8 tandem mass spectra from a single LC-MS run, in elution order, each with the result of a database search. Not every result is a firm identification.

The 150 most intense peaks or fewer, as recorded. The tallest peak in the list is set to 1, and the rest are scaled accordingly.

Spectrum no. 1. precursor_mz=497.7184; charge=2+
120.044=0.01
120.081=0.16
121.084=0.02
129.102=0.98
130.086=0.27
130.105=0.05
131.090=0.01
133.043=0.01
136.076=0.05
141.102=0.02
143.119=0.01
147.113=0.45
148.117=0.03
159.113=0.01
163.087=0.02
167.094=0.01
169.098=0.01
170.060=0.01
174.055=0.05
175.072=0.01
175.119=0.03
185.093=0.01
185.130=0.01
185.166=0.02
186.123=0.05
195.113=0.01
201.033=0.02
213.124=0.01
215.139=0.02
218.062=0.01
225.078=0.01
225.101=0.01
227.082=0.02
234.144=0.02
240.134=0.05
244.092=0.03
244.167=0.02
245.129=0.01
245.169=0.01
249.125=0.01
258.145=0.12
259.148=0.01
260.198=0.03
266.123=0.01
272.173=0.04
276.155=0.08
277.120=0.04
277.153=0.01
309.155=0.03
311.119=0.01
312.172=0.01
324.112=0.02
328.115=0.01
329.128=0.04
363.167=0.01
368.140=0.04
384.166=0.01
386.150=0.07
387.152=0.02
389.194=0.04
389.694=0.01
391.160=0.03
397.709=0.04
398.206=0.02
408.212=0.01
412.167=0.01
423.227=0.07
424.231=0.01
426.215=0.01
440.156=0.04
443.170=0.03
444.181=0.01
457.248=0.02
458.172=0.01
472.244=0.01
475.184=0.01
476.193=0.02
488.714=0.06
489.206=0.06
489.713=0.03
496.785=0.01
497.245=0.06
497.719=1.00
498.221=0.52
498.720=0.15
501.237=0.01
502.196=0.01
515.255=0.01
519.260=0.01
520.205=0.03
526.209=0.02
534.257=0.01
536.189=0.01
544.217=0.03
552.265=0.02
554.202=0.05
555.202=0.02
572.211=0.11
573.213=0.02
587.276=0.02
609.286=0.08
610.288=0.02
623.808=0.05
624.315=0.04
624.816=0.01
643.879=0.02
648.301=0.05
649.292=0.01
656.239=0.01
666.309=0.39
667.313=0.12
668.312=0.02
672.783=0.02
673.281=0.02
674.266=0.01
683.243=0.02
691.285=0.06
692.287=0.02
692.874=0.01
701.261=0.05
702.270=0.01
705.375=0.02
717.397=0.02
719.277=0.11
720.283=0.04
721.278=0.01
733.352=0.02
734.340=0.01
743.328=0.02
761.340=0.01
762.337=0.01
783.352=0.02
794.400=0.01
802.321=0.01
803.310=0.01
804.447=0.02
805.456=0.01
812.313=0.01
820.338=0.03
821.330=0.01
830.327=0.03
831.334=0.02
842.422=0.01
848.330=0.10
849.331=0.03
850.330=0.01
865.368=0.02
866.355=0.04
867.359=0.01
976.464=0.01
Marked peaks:
ion	m/z
imm. F	120.081
imm. F iso1	121.084
y1-H2O	129.102
y1-NH3	130.086
y1-H2O iso1	130.105
y1-NH3 iso1	131.090
y1	147.113
y1 iso1	148.117
int(GK)	186.123
b2	201.033
int(GGE)	244.092
int(EF-CO)	249.125
y2-H2O	258.145
y2-H2O iso1	259.148
y2	276.155
int(EF)	277.120
b3-H2O	311.119
b3	329.128
b4-H2O	368.140
b4	386.150
b4 iso1	387.152
y7-NH3++	389.194
y7-NH3++ iso1	389.694
int(GGEF)	391.160
y7++	397.709
y3	423.227
y3 iso1	424.231
y8++	426.215
b5	443.170
p-H2O++	488.714
p-NH3++	489.206
p++	497.719
p++ iso1	498.221
p++ iso2	498.720
y4-H2O	534.257
a6	544.217
y4	552.265
b6-H2O	554.202
b6-H2O iso1	555.202
b6	572.211
b6 iso1	573.213
y5	609.286
y5 iso1	610.288
y6-H2O	648.301
y6-NH3	649.292
y6	666.309
y6 iso1	667.313
y6 iso2	668.312
a7	691.285
a7 iso1	692.287
b7-H2O	701.261
b7-H2O iso1	702.270
b7	719.277
b7 iso1	720.283
y7	794.400
b8-H2O	830.327
b8-H2O iso1	831.334
b8	848.330
b8 iso1	849.331
b8 iso2	850.330
Potential peptides:
#1 C[Pyro-carbamidomethyl]GKGGEFEK (prob. 90%)

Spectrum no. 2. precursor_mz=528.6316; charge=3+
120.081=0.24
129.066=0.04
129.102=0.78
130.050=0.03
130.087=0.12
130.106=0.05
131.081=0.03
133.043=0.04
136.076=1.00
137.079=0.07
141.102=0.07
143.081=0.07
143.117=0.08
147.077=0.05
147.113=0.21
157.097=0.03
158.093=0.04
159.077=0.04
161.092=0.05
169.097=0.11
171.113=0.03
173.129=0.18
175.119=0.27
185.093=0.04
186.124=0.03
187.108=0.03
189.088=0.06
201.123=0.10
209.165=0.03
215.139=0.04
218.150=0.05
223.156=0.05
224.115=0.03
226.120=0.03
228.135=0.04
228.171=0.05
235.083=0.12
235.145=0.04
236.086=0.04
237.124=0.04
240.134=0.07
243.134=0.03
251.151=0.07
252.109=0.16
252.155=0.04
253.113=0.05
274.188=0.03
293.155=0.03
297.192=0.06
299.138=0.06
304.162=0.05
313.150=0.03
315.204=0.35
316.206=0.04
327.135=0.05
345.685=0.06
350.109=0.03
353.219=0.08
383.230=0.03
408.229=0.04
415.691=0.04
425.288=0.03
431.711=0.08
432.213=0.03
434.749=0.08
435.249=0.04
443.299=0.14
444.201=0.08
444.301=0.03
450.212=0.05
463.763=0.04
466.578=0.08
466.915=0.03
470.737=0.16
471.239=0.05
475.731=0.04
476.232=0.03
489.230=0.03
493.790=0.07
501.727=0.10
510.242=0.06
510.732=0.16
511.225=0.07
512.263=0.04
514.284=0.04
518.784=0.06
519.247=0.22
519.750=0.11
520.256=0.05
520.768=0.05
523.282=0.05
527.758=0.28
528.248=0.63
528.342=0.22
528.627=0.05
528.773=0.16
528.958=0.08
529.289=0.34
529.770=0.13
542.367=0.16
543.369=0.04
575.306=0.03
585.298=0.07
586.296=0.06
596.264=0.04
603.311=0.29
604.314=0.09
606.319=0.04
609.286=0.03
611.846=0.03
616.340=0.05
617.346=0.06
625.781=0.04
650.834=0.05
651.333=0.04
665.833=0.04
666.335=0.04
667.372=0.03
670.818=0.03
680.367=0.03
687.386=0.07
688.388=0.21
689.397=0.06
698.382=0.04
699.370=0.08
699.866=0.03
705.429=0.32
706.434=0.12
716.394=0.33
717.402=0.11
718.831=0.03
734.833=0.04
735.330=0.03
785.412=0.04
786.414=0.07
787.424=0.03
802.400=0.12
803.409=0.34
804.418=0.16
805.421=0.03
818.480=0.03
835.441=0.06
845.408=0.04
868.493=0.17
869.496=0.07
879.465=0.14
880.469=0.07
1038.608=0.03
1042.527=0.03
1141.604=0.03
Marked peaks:
ion	m/z
b3-H2O++	120.081
int(GA)	129.066
y1-H2O	129.102
y1-NH3	130.087
y1-H2O iso1	130.106
imm. Y	136.076
imm. Y iso1	137.079
int(GL-CO)	143.117
y1	147.113
int(TS-CO)	161.092
b2-NH3	169.097
int(GL)	171.113
b2	186.124
int(TS)	189.088
y2-NH3	201.123
y2	218.150
int(VK)	228.171
b3-NH3	240.134
b7-H2O++	293.155
y3-H2O	297.192
int(YY-CO)	299.138
y3	315.204
y3 iso1	316.206
int(YY)	327.135
y6++	353.219
y4-H2O	425.288
y7++	434.749
y7++ iso1	435.249
y4	443.299
y4 iso1	444.301
y5	542.367
y5 iso1	543.369
b7-H2O	585.298
b7	603.311
b7 iso1	604.314
b8-H2O	698.382
b8-NH3	699.370
y6	705.429
y6 iso1	706.434
b8	716.394
b8 iso1	717.402
y7	868.493
y7 iso1	869.496
b9	879.465
b9 iso1	880.469
y9	1038.608
b10	1042.527
Potential peptides:
#1 KGATTSGLYYVKPAK (prob. 99%)

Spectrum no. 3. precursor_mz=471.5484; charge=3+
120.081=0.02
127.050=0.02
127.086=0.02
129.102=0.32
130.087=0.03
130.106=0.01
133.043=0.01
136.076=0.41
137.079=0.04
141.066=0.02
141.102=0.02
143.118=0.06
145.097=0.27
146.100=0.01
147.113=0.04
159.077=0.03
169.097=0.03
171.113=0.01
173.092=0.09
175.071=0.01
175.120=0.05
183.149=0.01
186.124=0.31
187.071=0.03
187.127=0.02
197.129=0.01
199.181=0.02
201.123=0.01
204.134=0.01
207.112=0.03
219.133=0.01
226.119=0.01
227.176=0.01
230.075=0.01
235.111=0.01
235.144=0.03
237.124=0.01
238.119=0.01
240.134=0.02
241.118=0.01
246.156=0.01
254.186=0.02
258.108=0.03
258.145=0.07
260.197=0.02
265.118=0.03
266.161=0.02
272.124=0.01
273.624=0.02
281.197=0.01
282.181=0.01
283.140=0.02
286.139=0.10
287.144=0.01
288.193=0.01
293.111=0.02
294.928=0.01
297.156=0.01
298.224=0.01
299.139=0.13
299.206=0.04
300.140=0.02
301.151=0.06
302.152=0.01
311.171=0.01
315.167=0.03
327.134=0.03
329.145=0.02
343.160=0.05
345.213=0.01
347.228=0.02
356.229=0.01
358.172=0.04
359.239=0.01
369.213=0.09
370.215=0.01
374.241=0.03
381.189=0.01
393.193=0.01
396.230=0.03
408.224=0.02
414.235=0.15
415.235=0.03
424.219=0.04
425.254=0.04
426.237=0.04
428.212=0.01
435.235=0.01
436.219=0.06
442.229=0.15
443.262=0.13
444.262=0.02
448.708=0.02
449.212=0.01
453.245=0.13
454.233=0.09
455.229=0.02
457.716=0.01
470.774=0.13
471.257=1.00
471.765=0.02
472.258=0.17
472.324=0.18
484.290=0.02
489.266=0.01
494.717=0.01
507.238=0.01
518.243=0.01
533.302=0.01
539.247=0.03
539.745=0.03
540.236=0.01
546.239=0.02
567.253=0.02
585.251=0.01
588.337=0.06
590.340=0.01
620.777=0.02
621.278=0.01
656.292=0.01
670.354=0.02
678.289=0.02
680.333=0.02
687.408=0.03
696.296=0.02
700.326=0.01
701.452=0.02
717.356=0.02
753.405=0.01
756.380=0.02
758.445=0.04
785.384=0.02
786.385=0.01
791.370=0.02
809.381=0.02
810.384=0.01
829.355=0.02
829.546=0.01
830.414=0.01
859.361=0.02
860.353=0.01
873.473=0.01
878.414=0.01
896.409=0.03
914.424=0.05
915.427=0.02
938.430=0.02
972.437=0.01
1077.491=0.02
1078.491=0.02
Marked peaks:
ion	m/z
imm. Y	136.076
imm. Y iso1	137.079
a2	145.097
a2 iso1	146.100
b2	173.092
y2-H2O	201.123
y2	219.133
y3	347.228
int(DHK)	381.189
y7++	393.193
y8-H2O++	448.708
y8-H2O++ iso1	449.212
y8++	457.716
y4	484.290
y9++	539.247
y9++ iso1	539.745
y10++	620.777
y10++ iso1	621.278
y11++	656.292
y6	670.354
y7	785.384
y7 iso1	786.385
y8-H2O	896.409
y8	914.424
y8 iso1	915.427
y9	1077.491
y9 iso1	1078.491
Potential peptides:
#1 TAYYEDADHKLS (prob. 90%)

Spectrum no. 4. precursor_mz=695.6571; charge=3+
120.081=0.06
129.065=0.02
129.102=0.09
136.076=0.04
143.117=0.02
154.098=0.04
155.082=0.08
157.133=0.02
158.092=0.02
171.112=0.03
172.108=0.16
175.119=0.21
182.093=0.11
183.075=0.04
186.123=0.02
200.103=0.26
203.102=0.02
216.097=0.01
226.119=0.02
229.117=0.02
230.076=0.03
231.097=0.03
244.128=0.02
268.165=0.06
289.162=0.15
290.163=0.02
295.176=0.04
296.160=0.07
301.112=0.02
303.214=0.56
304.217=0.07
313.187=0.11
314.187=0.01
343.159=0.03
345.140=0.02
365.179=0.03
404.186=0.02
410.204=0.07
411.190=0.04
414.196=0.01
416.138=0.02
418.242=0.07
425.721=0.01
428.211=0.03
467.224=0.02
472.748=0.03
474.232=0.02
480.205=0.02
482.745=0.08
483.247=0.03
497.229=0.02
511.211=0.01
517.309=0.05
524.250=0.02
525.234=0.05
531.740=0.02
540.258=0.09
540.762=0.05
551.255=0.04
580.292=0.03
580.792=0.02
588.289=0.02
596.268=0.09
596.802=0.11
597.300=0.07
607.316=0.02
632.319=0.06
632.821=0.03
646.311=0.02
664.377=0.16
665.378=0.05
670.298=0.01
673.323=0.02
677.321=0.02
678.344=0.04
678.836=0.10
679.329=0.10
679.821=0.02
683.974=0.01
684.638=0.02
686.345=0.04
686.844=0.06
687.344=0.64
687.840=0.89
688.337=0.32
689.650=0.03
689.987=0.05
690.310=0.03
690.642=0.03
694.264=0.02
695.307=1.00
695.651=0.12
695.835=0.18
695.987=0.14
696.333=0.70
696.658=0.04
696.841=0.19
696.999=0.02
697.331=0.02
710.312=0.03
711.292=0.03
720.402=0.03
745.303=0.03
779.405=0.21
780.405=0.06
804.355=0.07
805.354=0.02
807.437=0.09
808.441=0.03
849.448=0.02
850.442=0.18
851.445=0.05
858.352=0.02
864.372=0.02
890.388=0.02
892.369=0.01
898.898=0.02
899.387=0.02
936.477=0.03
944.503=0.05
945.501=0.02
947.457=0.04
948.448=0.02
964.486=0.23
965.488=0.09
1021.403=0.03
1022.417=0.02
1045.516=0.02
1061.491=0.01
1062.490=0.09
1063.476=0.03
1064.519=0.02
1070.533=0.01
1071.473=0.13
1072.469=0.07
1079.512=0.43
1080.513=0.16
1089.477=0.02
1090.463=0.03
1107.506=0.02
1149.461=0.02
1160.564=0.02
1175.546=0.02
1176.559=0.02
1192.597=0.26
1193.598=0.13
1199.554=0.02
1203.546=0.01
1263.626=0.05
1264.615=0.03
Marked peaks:
ion	m/z
imm. F	120.081
y1-NH3	158.092
y1	175.119
y2	289.162
y2 iso1	290.163
y3	404.186
b8++	511.211
y9-NH3++	524.250
y4	551.255
y10-H2O++	588.289
p-H2O+++	689.650
p-NH3+++	689.987
p+++	695.651
p+++ iso1	695.987
b6	745.303
y7	849.448
a7	864.372
b15-NH3++	890.388
b7	892.369
b15++	898.898
y8	936.477
b8	1021.403
y9	1064.519
b9	1149.461
Potential peptides:
#1 QRENGC[Carbamidomethyl]FEQSGKLFN[Deamidated]NR (prob. 40%)
#2 anything else (prob. 60%)

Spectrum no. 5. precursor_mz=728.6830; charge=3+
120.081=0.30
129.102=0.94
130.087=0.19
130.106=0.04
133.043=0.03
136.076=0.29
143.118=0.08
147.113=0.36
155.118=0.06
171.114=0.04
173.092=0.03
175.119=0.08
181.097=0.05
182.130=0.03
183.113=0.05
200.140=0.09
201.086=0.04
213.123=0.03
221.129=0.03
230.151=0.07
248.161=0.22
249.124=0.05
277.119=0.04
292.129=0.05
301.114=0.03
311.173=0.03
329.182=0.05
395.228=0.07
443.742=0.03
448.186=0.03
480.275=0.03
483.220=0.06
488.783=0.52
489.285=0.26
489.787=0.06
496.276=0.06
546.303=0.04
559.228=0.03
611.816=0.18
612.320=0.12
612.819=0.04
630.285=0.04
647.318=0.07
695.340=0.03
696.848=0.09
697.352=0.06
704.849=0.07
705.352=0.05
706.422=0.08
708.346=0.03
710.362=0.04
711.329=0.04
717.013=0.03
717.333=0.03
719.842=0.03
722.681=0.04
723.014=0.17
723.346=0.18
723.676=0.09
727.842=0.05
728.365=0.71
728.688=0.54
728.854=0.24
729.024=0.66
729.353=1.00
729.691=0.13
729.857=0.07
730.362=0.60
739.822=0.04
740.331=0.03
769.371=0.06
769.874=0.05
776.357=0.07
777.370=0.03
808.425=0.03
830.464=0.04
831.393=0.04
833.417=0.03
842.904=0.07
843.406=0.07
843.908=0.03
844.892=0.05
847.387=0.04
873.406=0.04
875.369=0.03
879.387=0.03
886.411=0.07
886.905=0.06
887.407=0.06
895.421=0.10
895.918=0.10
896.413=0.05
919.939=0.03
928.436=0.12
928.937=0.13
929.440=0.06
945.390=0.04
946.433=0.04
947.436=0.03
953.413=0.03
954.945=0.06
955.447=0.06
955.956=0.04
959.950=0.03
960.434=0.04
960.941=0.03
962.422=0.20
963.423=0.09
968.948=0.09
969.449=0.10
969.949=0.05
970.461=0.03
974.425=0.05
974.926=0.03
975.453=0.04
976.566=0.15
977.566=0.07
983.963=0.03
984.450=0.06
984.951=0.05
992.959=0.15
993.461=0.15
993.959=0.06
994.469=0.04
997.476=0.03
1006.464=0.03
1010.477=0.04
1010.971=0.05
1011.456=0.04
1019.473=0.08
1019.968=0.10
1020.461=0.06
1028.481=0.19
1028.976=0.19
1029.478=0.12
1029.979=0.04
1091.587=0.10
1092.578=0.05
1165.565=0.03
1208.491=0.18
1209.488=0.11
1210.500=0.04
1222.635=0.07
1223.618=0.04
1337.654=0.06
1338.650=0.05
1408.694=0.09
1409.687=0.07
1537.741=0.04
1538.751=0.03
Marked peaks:
ion	m/z
imm. F	120.081
y1-H2O	129.102
y1-NH3	130.087
y1-H2O iso1	130.106
y1	147.113
int(AE-CO)	173.092
b2-H2O	182.130
b2-NH3	183.113
b2	200.140
int(AE)	201.086
int(TF-CO)	221.129
y2-H2O	230.151
y2	248.161
int(TF)	249.124
int(FE)	277.119
int(EGN)	301.114
b3-H2O	311.173
b3	329.182
y3	395.228
int(EGNF)	448.186
y8-NH3++	480.275
b5-NH3	483.220
y8++	488.783
y8++ iso1	489.285
y8++ iso2	489.787
y4	496.276
y9++	546.303
y10++	611.816
y10++ iso1	612.320
y10++ iso2	612.819
b6-NH3	630.285
b6	647.318
y12++	704.849
y12++ iso1	705.352
y6	706.422
p-H2O+++	722.681
p-NH3+++	723.014
p-NH3+++ iso1	723.346
p-NH3+++ iso2	723.676
p+++	728.688
p+++ iso1	729.024
p+++ iso2	729.353
p+++ iso3	729.691
b13++	739.822
b13++ iso1	740.331
y13++	769.371
y13++ iso1	769.874
b7	776.357
y14++	842.904
y14++ iso1	843.406
y14++ iso2	843.908
b15++	844.892
b8	847.387
b16-H2O++	886.411
b16-H2O++ iso1	886.905
b16-H2O++ iso2	887.407
b16++	895.421
b16++ iso1	895.918
b16++ iso2	896.413
y16++	928.436
y16++ iso1	928.937
y16++ iso2	929.440
b9-NH3	945.390
b17-H2O++	959.950
b17-NH3++	960.434
b17-NH3++ iso1	960.941
b9	962.422
b9 iso1	963.423
b17++	968.948
b17++ iso1	969.449
b17++ iso2	969.949
y8	976.566
y8 iso1	977.566
y17-H2O++	983.963
y17-NH3++	984.450
y17-NH3++ iso1	984.951
y17++	992.959
y17++ iso1	993.461
y17++ iso2	993.959
y17++ iso3	994.469
b18-H2O++	1010.477
b18-H2O++ iso1	1010.971
b18++	1019.473
b18++ iso1	1019.968
b18++ iso2	1020.461
y18++	1028.481
y18++ iso1	1028.976
y18++ iso2	1029.478
y18++ iso3	1029.979
y9	1091.587
b11	1208.491
b11 iso1	1209.488
b11 iso2	1210.500
y10	1222.635
y11	1337.654
y11 iso1	1338.650
y12	1408.694
y12 iso1	1409.687
y13	1537.741
y13 iso1	1538.751
Potential peptides:
#1 KAEGNFEADMN[Deamidated]NRPLTFTK (prob. 99%)

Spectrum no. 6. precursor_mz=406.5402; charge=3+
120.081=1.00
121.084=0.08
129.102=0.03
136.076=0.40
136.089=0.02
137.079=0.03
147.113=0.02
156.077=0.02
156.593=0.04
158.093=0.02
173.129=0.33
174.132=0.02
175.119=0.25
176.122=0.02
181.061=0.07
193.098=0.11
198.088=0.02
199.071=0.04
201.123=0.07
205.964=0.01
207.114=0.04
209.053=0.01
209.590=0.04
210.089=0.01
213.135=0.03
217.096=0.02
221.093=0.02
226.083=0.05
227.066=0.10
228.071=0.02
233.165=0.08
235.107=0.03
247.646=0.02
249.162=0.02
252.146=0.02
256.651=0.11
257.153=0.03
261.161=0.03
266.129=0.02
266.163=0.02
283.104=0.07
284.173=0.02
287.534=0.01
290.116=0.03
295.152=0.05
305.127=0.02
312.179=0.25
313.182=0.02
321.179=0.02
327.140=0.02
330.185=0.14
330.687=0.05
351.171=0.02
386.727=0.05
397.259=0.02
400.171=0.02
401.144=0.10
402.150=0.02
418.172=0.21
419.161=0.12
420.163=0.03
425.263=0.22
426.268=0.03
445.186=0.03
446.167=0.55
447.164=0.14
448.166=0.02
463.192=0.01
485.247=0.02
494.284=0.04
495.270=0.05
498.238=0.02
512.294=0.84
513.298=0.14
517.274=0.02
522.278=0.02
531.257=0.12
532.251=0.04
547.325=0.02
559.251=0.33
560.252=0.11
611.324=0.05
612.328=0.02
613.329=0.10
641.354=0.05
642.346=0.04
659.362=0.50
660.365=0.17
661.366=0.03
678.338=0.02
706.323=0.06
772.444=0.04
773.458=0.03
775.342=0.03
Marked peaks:
ion	m/z
imm. F	120.081
imm. F iso1	121.084
imm. Y	136.076
imm. Y iso1	137.079
y2++	156.593
y1-NH3	158.093
int(SL-CO)	173.129
int(SL-CO) iso1	174.132
y1	175.119
y1 iso1	176.122
int(GY-CO)	193.098
a2	198.088
int(SL)	201.123
int(FS-CO)	207.114
b2-NH3	209.053
y3++	213.135
int(FS-H2O)	217.096
int(GY)	221.093
b2	226.083
int(IF-CO)	233.165
int(FS)	235.107
y4-H2O++	247.646
y4++	256.651
y4++ iso1	257.153
int(IF)	261.161
b3	283.104
y2-NH3	295.152
y2	312.179
y2 iso1	313.182
y5-H2O++	321.179
y5++	330.185
y5++ iso1	330.687
y6++	386.727
a4	418.172
y3	425.263
y3 iso1	426.268
b4	446.167
int(FSLH)	485.247
y4-H2O	494.284
y4-NH3	495.270
y4	512.294
y4 iso1	513.298
a5	531.257
b5	559.251
b5 iso1	560.252
y5-H2O	641.354
y5	659.362
y5 iso1	660.365
y5 iso2	661.366
b6	706.323
y6	772.444
b7-H2O	775.342
Potential peptides:
#1 QD[Dehydrated]GYIFSLHR (prob. 80%)
#2 anything else (prob. 20%)

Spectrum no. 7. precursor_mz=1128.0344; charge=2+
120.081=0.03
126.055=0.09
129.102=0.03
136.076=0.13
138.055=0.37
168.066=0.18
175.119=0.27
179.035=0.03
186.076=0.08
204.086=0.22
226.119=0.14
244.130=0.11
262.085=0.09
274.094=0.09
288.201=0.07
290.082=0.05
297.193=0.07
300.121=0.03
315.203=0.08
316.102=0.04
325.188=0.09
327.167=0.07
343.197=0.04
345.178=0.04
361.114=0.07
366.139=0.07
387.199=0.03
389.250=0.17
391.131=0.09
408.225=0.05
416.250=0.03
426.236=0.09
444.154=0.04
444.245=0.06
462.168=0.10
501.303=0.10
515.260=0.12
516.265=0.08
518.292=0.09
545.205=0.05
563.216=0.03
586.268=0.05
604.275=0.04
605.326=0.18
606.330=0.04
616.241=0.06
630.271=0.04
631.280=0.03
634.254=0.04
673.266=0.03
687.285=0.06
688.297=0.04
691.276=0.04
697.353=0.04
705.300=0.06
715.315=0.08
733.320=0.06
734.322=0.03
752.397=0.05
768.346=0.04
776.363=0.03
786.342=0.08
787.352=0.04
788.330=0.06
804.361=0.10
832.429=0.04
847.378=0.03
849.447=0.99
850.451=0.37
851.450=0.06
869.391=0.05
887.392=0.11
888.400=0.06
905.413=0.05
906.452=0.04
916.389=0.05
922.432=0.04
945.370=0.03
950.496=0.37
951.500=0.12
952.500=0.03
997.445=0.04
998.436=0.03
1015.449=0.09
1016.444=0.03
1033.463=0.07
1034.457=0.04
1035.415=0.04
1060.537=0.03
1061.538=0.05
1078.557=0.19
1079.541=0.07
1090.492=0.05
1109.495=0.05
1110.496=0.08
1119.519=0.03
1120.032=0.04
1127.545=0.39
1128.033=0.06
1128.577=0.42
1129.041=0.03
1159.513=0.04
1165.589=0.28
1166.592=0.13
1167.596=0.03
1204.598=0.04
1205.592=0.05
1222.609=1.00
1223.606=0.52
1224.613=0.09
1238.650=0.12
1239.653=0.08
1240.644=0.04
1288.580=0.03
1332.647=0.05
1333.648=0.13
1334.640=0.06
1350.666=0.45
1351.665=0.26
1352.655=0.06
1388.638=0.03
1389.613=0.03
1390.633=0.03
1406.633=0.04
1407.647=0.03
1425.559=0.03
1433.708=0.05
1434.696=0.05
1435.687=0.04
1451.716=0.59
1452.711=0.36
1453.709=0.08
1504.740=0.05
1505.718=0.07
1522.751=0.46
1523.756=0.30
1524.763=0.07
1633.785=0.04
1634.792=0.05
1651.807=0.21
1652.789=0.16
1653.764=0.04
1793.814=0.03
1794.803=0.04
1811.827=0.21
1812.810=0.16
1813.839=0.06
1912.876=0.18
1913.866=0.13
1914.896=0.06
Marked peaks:
ion	m/z
imm. F	120.081
a2	129.102
y1	175.119
b3-H2O	226.119
b3	244.130
int(TC[Carbamidomethyl])	262.085
y2	288.201
int(C[Carbamidomethyl]E)	290.082
a4	315.203
b4-H2O	325.188
int(QTP)	327.167
b4	343.197
int(GSVT)	345.178
y3	389.250
int(TC[Carbamidomethyl]E)	391.131
a5	416.250
b5-H2O	426.236
b5	444.245
int(TC[Carbamidomethyl]EA)	462.168
y4	518.292
b6-H2O	586.268
b6	604.275
y5	605.326
y5 iso1	606.330
b7-H2O	715.315
b7	733.320
b7 iso1	734.322
y6	752.397
a8	776.363
b8-H2O	786.342
b8-H2O iso1	787.352
b8	804.361
y7-NH3	832.429
y7	849.447
y7 iso1	850.451
y7 iso2	851.450
b9-H2O	887.392
b9-H2O iso1	888.400
b9	905.413
y8	950.496
y8 iso1	951.500
y8 iso2	952.500
b10-H2O	1015.449
b10-H2O iso1	1016.444
b10	1033.463
b10 iso1	1034.457
y9-H2O	1060.537
y9-NH3	1061.538
y9	1078.557
b11	1090.492
p-NH3++	1119.519
p++	1128.033
b12-H2O	1159.513
y10	1165.589
y10 iso1	1166.592
y10 iso2	1167.596
y11-H2O	1204.598
y11-NH3	1205.592
y11	1222.609
y11 iso1	1223.606
y11 iso2	1224.613
y12-H2O	1332.647
y12-NH3	1333.648
y12-NH3 iso1	1334.640
y12	1350.666
y12 iso1	1351.665
b14-NH3	1389.613
b14	1406.633
b14 iso1	1407.647
y13-H2O	1433.708
y13-NH3	1434.696
y13	1451.716
y13 iso1	1452.711
y13 iso2	1453.709
y14-H2O	1504.740
y14-NH3	1505.718
y14	1522.751
y14 iso1	1523.756
y14 iso2	1524.763
y15-H2O	1633.785
y15-H2O iso1	1634.792
y15	1651.807
y16-H2O	1793.814
y16-NH3	1794.803
y16	1811.827
y17	1912.876
y17 iso1	1913.866
Potential peptides:
#1 VGSVTC[Carbamidomethyl]EATQGSQTPFSETLR (prob. 75%)
#2 anything else (prob. 25%)

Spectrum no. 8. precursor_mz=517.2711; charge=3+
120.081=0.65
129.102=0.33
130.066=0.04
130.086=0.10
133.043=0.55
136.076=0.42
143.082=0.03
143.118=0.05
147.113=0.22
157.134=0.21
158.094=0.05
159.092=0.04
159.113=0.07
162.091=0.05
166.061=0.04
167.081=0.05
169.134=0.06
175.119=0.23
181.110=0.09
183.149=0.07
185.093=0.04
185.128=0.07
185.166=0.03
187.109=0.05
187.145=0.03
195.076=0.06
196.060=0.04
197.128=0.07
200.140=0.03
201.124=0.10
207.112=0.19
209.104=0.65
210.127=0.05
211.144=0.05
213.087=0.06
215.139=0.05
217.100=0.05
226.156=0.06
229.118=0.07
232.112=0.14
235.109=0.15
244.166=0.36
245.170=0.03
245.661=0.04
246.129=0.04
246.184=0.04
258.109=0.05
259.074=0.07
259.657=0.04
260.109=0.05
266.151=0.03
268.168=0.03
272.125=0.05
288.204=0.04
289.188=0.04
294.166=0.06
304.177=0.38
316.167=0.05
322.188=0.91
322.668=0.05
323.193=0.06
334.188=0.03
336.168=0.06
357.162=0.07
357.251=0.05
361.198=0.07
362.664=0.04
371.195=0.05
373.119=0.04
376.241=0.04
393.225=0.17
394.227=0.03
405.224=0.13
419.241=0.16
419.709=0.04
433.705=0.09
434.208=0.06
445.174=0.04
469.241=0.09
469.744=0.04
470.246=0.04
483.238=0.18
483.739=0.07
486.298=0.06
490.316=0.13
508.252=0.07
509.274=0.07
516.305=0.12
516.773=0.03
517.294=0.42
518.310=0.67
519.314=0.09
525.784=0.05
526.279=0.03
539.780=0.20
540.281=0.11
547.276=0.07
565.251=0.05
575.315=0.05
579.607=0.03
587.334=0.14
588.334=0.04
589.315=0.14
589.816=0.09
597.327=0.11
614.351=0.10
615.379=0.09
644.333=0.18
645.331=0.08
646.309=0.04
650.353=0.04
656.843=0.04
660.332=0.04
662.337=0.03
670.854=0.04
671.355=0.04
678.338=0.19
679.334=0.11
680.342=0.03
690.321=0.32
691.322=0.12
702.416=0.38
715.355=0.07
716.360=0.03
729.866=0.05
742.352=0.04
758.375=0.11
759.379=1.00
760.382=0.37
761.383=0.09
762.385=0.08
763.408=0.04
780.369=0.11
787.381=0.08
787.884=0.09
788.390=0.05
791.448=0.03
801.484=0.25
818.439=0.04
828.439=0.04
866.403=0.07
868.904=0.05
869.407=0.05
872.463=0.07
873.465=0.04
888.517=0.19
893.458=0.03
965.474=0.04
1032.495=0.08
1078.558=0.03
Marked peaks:
ion	m/z
imm. F	120.081
imm. C(cam)	133.043
y1-NH3	158.094
y1	175.119
a2	181.110
b2	209.104
b4++	210.127
b5++	259.657
b3-H2O	304.177
b3	322.188
b3 iso1	323.193
int(PVC[Carbamidomethyl])	357.162
y3	393.225
y3 iso1	394.227
b4	419.241
int(IPVC[Carbamidomethyl])	470.246
y4	508.252
b6-H2O	660.332
y12++	671.355
b6	678.338
y7-NH3	742.352
y7	759.379
y7 iso1	760.382
y7 iso2	761.383
y7 iso3	762.385
y8	872.463
y8 iso1	873.465
y9	1032.495
Potential peptides:
#1 HAIPVC[Carbamidomethyl]LPT[Dehydrated]ADFAR (prob. 85%)
#2 anything else (prob. 15%)

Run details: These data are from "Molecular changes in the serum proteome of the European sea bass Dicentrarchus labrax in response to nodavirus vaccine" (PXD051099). This one is from Dicentrarchus labrax. Recorded for this sample: material: blood serum. Enzyme: trypsin. The instrument used was Orbitrap Exploris 480.